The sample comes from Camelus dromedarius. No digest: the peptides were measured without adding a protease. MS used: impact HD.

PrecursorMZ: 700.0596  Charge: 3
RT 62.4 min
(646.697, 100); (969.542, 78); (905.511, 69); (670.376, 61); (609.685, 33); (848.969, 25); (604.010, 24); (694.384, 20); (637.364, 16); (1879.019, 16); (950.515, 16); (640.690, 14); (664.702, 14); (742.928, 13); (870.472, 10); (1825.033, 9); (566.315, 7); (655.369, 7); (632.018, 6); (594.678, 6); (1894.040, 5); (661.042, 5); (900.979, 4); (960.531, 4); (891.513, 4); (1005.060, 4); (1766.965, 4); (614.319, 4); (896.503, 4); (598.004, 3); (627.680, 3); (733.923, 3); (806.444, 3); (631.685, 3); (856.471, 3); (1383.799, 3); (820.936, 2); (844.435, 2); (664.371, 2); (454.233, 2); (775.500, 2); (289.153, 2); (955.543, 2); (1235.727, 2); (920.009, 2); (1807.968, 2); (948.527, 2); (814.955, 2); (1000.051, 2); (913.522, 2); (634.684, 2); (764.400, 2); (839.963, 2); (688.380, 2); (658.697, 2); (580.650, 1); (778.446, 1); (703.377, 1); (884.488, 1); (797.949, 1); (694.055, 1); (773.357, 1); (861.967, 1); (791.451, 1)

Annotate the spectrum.
* 289.153 = y3
* 614.319 = y6
* 844.435 = y15^2
* 900.979 = y16^2
* 950.515 = y17^2
* 1000.051 = y18^2
* 775.500 = b7
* 1383.799 = b12
* 742.928 = b13^2
* 791.451 = b14^2
* 848.969 = b15^2
* 905.511 = b16^2
* 969.542 = b17^2
* 1005.060 = b18^2
* 733.923 = b13-H2O^2
* 839.963 = b15-H2O^2
* 896.503 = b16-H2O^2
* 960.531 = b17-H2O^2
* 694.055 = p-H2O^3
* 694.384 = p-NH3^3
* 454.233 = internal-PDLQ

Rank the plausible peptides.
VVVLARHFGKEFTPDLQAA (confident, 99%)

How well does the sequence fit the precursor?
Calculated m/z: 700.0530; error: +9.5 ppm.

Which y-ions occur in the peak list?
y3, y6, y15, y16, y17 and y18.